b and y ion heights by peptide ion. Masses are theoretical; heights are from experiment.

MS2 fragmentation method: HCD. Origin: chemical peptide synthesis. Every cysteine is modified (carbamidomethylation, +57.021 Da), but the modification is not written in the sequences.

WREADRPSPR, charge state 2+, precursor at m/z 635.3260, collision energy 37
175.119 325 y1
272.172 157 y2
306.682 156 y5++
343.188 190 b2
456.257 321 y4
548.270 140 b9++
612.358 499 y5
658.294 999 b5
927.464 143 y8

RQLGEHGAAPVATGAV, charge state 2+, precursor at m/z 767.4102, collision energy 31
189.123 44 y2
246.145 40 y3
347.193 43 y4
418.230 52 y5
425.220 235 b8++
460.738 999 b9++
509.265 251 b10++
558.799 840 b11++
584.315 136 b5
594.318 619 b12++
614.351 252 y7
644.841 200 b13++
673.352 624 b14++
708.871 515 b15++
721.374 144 b6
849.433 211 b8
920.470 952 b9
1116.591 229 b11
1187.628 151 b12

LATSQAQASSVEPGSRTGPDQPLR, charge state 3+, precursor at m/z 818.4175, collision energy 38
175.119 350 y1
185.128 410 b2
286.176 122 b3
385.256 123 y3
513.314 999 y4
640.839 696 y12++
700.362 66 b7
705.360 90 y13++
754.894 93 y14++
782.416 82 y7
798.410 187 y15++
841.926 519 y16++
877.445 540 y17++
941.474 539 y18++
976.993 725 y19++
1041.022 134 y20++
1084.538 120 y21++
1170.581 102 y23++

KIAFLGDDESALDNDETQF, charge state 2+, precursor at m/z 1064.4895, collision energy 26
166.086 46 y1
242.186 125 b2
294.145 999 y2
313.223 337 b3
395.193 704 y3
460.292 309 b4
524.235 111 y4
573.376 588 b5
574.285 29 b11++
630.397 116 b6
630.827 27 b12++
639.262 65 y5
688.341 51 b13++
745.424 205 b7
753.305 135 y6
802.876 280 b15++
860.451 212 b8
867.397 334 b16++
868.332 242 y7
917.921 428 b17++
981.416 217 y8
981.950 485 b18++
989.494 381 b9
1052.453 99 y9
1076.526 306 b10
1139.485 86 y10
1147.563 597 b11
1260.647 713 b12
1268.528 34 y11
1375.674 220 b13
1489.717 58 b14

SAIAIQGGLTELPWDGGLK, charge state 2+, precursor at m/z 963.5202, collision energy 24
147.113 369 y1
272.160 178 b3
343.198 715 b4
374.240 121 y4
456.282 428 b5
584.340 120 b6
641.362 166 b7
772.399 999 y7
792.425 185 y15++
811.467 162 b9
885.483 337 y8
1014.525 219 y9
1041.557 161 b11
1115.573 452 y10
1154.642 205 b12
1285.679 203 y12
1342.700 799 y13
1470.759 455 y14

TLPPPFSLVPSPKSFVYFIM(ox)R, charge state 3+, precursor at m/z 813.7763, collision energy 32
175.119 177 y1
215.139 832 b2
312.192 70 b3
322.154 69 y2
373.189 29 y5++
435.238 93 y3
582.307 247 y4
603.821 33 y9++
652.347 577 y10++
744.389 702 y12++
745.370 999 y5
793.924 145 y13++
844.439 368 y6
850.466 50 y14++
893.982 262 y15++
967.516 173 y16++
991.507 281 y7
1016.042 783 y17++
1064.569 814 y18++
1078.539 658 y8
1113.095 532 y19++
1206.634 93 y9
1303.687 111 y10
1390.719 55 y11
1487.771 650 y12
1586.840 66 y13

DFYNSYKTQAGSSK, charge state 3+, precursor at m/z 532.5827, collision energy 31
147.113 292 y1
234.145 165 y2
263.103 322 b2
378.198 111 y4
403.722 60 y8++
449.235 188 y5
485.254 129 y9++
528.770 396 y10++
577.294 311 y6
585.791 606 y11++
667.323 999 y12++
678.342 357 y7
806.437 235 y8
969.500 46 y9
1056.532 61 y10

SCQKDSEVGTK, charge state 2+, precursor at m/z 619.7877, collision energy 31
147.113 384 y1
248.070 768 b2
248.160 200 y2
305.182 593 y3
376.129 189 b3
404.250 626 y4
496.256 191 y9++
504.223 79 b4
576.272 520 y10++
619.250 902 b5
735.352 998 y7
835.325 373 b7
863.447 999 y8
934.393 170 b8
991.505 661 y9
1092.463 75 b10

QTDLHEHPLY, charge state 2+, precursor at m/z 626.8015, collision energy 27
182.081 999 y1
295.165 263 y2
392.218 935 y3
431.196 223 b7++
479.723 445 b8++
536.265 519 b9++
595.283 289 b5
861.385 267 b7
1023.489 392 y8